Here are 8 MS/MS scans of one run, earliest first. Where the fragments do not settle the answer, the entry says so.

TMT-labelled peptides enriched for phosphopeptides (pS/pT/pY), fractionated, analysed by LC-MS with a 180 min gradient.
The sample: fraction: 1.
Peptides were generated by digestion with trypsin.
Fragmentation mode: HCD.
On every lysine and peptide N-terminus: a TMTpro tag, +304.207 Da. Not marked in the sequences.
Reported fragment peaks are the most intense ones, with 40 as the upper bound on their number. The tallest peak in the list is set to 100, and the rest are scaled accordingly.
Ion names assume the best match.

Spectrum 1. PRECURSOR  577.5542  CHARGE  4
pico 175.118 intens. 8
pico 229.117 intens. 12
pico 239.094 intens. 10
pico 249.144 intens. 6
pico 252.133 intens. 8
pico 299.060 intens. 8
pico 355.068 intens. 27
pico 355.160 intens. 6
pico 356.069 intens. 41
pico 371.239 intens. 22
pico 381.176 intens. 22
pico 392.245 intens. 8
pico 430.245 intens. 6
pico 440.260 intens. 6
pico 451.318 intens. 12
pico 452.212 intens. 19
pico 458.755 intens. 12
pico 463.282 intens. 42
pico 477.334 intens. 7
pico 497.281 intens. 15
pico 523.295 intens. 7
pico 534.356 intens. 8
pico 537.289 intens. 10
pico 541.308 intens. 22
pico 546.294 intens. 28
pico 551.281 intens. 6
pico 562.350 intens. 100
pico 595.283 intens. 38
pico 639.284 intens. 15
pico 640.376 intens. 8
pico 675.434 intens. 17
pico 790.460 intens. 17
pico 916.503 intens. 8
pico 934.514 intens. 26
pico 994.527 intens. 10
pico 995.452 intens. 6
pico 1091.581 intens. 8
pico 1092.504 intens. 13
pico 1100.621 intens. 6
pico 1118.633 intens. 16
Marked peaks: [(175.118, "y1"), (229.117, "int. LD"), (252.133, "int. PPG"), (355.160, "int. PGEA"), (371.239, "y3"), (381.176, "int. PPGE"), (392.245, "b1"), (440.260, "y4-H3PO4"), (452.212, "int. PPGEA"), (463.282, "b2"), (534.356, "a3"), (541.308, "y5-H3PO4"), (546.294, "y11-H3PO4 2+"), (551.281, "int. PPGEAV"), (562.350, "b3"), (595.283, "y11 2+"), (639.284, "y5"), (640.376, "y6-H3PO4"), (675.434, "b4"), (790.460, "b5"), (916.503, "b7-H2O"), (934.514, "b7"), (994.527, "y10-H3PO4"), (995.452, "y9"), (1091.581, "y11-H3PO4"), (1092.504, "y10"), (1100.621, "b9-H2O"), (1118.633, "b9")]
Candidates, best first: {"SAVLDSGLAPPGEAVTS(ph)PVR": "very likely, 95%"}
Neutral mass: 2306.188 Da

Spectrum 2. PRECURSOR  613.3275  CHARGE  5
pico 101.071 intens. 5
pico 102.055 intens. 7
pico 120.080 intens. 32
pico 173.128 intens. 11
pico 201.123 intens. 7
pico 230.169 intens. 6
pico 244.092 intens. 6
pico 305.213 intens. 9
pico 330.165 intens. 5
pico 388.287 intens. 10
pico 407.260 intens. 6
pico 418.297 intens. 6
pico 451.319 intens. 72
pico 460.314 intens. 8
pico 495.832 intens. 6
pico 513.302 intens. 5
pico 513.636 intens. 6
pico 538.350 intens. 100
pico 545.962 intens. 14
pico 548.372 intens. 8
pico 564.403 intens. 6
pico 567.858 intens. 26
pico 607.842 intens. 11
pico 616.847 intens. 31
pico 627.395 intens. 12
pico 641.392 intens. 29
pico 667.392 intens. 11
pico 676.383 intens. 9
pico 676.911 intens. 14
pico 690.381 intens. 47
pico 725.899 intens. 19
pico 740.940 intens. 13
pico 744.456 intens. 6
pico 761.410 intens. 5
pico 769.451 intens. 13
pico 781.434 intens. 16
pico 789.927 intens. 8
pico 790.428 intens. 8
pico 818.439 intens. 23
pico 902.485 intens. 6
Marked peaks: [(101.071, "Q immonium"), (102.055, "E immonium"), (120.080, "F immonium"), (173.128, "int. SI-CO"), (201.123, "int. SI"), (244.092, "int. NE"), (305.213, "intact tag"), (330.165, "int. SIE"), (451.319, "y1"), (460.314, "b3-H3PO4 2+"), (495.832, "b4-H3PO4 2+"), (538.350, "y2"), (567.858, "b6-H3PO4 2+"), (607.842, "b6-H2O 2+"), (616.847, "b6 2+"), (641.392, "b7-H3PO4 2+"), (667.392, "y3"), (676.911, "b8-H3PO4 2+"), (690.381, "b7 2+"), (725.899, "b8 2+"), (740.940, "b9-H3PO4 2+"), (769.451, "b10-H3PO4 2+"), (781.434, "y4"), (789.927, "b9 2+"), (790.428, "b9 2+ 13C"), (818.439, "b10 2+"), (902.485, "b12-H2O 2+")]
Candidates, best first: {"KLS(ph)ASGFAQGVSIEAM(ox)NESK": "very likely, 95%"}
Neutral mass: 3061.601 Da

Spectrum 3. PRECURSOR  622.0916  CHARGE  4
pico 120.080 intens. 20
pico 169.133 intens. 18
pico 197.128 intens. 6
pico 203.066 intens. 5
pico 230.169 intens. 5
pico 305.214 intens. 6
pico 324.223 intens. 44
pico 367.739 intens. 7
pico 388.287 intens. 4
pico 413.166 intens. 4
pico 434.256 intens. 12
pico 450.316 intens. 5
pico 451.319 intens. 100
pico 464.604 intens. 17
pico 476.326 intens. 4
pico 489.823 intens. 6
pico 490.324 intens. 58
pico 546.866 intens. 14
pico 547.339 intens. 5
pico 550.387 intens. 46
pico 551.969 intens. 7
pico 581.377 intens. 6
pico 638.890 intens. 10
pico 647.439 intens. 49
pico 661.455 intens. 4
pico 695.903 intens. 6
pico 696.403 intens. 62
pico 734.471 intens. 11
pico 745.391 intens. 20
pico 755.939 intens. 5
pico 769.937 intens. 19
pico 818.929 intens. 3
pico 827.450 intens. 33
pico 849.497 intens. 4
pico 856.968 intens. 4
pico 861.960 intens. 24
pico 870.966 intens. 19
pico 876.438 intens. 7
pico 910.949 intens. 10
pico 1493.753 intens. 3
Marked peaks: [(120.080, "F immonium"), (169.133, "int. PV-CO"), (197.128, "int. PV"), (203.066, "int. DS"), (305.214, "intact tag"), (324.223, "y3 2+"), (367.739, "y4 2+"), (434.256, "b1"), (451.319, "y1"), (490.324, "b3 2+"), (546.866, "b4 2+"), (547.339, "b2"), (550.387, "y2"), (581.377, "b5-H3PO4 2+"), (638.890, "b6-H3PO4 2+"), (647.439, "y3"), (696.403, "b7-H3PO4 2+"), (734.471, "y4"), (745.391, "b7 2+"), (769.937, "b8-H3PO4 2+"), (818.929, "b8 2+"), (827.450, "b9-H3PO4 2+"), (849.497, "y5"), (870.966, "b10-H3PO4 2+"), (876.438, "b9 2+"), (910.949, "b10-H2O 2+")]
Candidates, best first: {"EIKLS(ph)DDFDSPVK": "near certain, 99%"}
Neutral mass: 2484.337 Da

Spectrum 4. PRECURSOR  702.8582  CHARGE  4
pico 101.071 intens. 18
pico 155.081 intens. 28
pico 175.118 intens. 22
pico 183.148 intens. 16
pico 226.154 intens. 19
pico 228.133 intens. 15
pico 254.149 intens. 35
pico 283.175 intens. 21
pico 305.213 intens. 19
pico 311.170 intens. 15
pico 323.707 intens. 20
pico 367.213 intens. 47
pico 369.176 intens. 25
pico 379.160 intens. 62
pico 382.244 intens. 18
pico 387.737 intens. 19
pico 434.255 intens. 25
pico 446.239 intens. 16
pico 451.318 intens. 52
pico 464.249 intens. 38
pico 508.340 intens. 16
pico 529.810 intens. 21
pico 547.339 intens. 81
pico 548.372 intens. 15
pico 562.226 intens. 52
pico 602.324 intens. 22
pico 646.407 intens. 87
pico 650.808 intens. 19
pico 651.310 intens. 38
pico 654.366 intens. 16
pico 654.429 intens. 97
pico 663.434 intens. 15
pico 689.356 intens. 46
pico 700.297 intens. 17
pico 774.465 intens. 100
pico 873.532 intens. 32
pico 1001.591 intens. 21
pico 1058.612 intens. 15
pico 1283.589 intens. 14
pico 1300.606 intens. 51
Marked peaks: [(101.071, "Q immonium"), (155.081, "int. GP"), (175.118, "y1"), (228.133, "int. VQ"), (254.149, "int. PGV"), (305.213, "intact tag"), (311.170, "int. GPGV"), (369.176, "int. PGVD"), (434.255, "b1"), (547.339, "b2"), (602.324, "y6-H3PO4"), (646.407, "b3"), (650.808, "y13-H3PO4 2+"), (689.356, "y7-H3PO4"), (700.297, "y6"), (774.465, "b4"), (873.532, "b5"), (1001.591, "b6"), (1058.612, "b7"), (1300.606, "y13-H3PO4")]
Candidates, best first: {"ELVQVQGPGVVPGVDNESASS(ph)SIR": "long shot, 35%", "ELVQVQGPGVVPGVDNESAS(ph)SSIR": "long shot, 30%", "ELVQVQGPGVVPGVDNESASSS(ph)IR": "long shot, 20%"}
Positional isomers that this scan does not fully resolve.
Neutral mass: 2807.404 Da

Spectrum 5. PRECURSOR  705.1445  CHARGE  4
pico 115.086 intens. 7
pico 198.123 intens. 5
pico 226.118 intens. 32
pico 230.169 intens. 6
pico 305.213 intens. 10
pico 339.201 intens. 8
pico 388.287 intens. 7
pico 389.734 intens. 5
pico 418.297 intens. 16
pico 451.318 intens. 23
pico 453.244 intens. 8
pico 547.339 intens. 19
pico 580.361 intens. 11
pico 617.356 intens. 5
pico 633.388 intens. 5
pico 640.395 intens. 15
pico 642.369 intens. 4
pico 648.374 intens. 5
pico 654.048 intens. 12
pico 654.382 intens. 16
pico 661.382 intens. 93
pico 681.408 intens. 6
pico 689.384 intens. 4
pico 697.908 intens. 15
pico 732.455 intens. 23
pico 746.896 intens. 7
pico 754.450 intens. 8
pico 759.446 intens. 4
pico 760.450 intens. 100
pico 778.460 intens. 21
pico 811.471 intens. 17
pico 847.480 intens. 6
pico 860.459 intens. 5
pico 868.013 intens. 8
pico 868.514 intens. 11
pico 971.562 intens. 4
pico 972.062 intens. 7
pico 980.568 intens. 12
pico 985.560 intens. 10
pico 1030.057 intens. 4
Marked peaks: [(198.123, "int. PQ-CO"), (226.118, "int. PQ"), (305.213, "intact tag"), (339.201, "int. PQL"), (389.734, "y4 2+"), (418.297, "b1"), (451.318, "y1"), (453.244, "int. PQLN"), (547.339, "b2"), (580.361, "y2"), (633.388, "a3"), (640.395, "y6-H3PO4 2+"), (661.382, "b3"), (681.408, "y3"), (689.384, "y6 2+"), (697.908, "y7-H3PO4 2+"), (732.455, "a4"), (746.896, "y7 2+"), (754.450, "y8-H3PO4 2+"), (760.450, "b4"), (778.460, "y4"), (811.471, "y9-H3PO4 2+"), (847.480, "y5-H3PO4"), (860.459, "y9 2+"), (868.013, "y10-H3PO4 2+"), (868.514, "y10-H3PO4 2+ 13C"), (971.562, "b12-H3PO4 2+"), (972.062, "b12-H3PO4 2+ 13C"), (980.568, "y12-H3PO4 2+"), (985.560, "b6")]
Candidates, best first: {"LENVPQLNLDKS(ph)PTEK": "near certain, 99%"}
Neutral mass: 2816.549 Da

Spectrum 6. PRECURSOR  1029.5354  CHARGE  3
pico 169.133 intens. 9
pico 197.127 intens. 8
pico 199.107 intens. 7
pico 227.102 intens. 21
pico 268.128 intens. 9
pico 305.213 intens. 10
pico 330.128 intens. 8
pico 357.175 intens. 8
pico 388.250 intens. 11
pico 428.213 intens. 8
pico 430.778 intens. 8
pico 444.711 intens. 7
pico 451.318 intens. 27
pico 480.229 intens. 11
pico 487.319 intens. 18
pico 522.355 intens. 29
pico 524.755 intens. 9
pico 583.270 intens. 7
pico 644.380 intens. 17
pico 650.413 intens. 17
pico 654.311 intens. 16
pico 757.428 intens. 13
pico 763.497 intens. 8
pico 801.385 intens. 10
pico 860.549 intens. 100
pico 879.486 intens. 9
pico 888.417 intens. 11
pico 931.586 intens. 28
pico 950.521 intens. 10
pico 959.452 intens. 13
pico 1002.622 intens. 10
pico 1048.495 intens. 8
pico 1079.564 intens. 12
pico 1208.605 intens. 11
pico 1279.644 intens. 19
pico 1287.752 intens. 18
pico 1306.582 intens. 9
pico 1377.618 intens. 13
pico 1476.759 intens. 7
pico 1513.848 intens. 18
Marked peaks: [(169.133, "int. PV-CO"), (197.127, "int. PV"), (199.107, "int. PE-CO"), (227.102, "int. PE"), (305.213, "intact tag"), (330.128, "int. AEE"), (357.175, "int. PSTA"), (428.213, "int. PSTAA"), (430.778, "y5 2+"), (451.318, "y1"), (487.319, "b2-H3PO4"), (522.355, "y2"), (583.270, "int. PEPSTA"), (644.380, "y10 2+"), (650.413, "y3"), (654.311, "b3-H2O"), (757.428, "y12 2+"), (763.497, "y4"), (801.385, "b4-H2O"), (860.549, "y5"), (879.486, "b6-H3PO4"), (888.417, "b5-H2O"), (931.586, "y6"), (950.521, "b7-H3PO4"), (959.452, "b6-H2O"), (1002.622, "y7"), (1048.495, "b7"), (1079.564, "b8-H3PO4"), (1208.605, "b9-H3PO4"), (1279.644, "b10-H3PO4"), (1287.752, "y10"), (1306.582, "b9"), (1377.618, "b10"), (1513.848, "y12")]
Candidates, best first: {"T(ph)VSFSAAEEAPVPEPSTAAPLQAK": "near certain, 98%"}
Neutral mass: 3085.584 Da

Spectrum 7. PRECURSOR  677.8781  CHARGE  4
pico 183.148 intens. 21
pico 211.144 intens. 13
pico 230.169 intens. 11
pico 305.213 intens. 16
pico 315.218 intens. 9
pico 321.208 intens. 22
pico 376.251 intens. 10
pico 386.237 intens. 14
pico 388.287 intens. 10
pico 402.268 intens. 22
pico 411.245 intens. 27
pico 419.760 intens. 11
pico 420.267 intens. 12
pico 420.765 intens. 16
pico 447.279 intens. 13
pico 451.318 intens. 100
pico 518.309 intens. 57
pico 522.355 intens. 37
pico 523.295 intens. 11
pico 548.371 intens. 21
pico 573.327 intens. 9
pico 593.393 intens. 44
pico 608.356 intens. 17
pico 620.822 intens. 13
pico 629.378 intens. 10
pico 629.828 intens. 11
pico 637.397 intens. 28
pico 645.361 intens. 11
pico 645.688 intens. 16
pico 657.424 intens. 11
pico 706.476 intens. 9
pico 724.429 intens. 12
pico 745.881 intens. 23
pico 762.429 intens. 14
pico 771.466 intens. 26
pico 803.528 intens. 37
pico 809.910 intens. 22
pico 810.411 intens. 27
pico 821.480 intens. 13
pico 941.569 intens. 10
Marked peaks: [(305.213, "intact tag"), (402.268, "y5 2+"), (447.279, "b6-H3PO4 2+"), (451.318, "y1"), (522.355, "y2"), (593.393, "y3"), (629.828, "b9-H2O 2+"), (706.476, "y4"), (745.881, "b11 2+"), (803.528, "y5"), (809.910, "b12 2+"), (810.411, "b12 2+ 13C")]
Candidates, best first: {"LGLHVS(ph)PSTVDQVSTPLAAK": "likely, 70%"}
Neutral mass: 2707.483 Da

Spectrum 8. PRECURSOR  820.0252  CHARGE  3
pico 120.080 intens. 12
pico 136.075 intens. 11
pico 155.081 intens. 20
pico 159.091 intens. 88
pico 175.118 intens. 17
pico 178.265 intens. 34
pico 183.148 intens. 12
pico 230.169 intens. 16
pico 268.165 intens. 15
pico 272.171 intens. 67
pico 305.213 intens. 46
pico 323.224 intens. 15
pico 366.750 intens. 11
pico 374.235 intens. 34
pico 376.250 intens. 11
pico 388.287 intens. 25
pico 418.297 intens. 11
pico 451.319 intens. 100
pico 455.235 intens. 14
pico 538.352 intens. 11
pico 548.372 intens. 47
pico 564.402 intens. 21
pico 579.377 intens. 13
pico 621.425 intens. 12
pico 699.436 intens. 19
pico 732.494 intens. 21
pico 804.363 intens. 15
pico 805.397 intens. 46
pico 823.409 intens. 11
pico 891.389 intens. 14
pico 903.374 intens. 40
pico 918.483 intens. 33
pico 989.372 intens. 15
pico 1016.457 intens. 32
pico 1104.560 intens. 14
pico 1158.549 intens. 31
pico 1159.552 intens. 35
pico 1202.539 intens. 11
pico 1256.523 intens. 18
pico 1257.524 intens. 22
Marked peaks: [(136.075, "Y immonium"), (155.081, "int. PG"), (159.091, "W immonium"), (175.118, "y1"), (268.165, "int. PGL"), (272.171, "y2"), (305.213, "intact tag"), (455.235, "y4-H3PO4"), (804.363, "y7-H3PO4"), (805.397, "b6-H3PO4"), (891.389, "y8-H3PO4"), (903.374, "b6"), (918.483, "b7-H3PO4"), (989.372, "y8"), (1016.457, "b7"), (1104.560, "b8-H3PO4"), (1158.549, "y11-H3PO4"), (1159.552, "y11-H3PO4 13C"), (1202.539, "b8"), (1256.523, "y11"), (1257.524, "y11 13C")]
Candidates, best first: {"S(ph)ATSGDIWPGLSAYDNS(ph)PR": "toss-up, 50%", "SATS(ph)GDIWPGLSAYDNS(ph)PR": "long shot, 20%", "SAT(ph)SGDIWPGLSAYDNS(ph)PR": "long shot, 20%"}
Positional isomers that this scan does not fully resolve.
Neutral mass: 2457.054 Da